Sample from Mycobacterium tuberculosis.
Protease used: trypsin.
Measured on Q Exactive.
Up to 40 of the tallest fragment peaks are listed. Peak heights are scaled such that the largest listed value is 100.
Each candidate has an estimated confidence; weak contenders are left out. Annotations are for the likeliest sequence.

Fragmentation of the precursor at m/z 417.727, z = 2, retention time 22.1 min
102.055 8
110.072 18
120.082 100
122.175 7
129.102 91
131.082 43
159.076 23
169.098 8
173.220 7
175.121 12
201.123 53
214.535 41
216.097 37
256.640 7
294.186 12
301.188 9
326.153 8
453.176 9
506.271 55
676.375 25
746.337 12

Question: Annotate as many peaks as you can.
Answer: 131.082: a2, 159.076: b2, 175.121: y1, 216.097: b3, 506.271: y4, 676.375: y6

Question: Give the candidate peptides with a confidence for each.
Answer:
* SAGLPAYR (firm)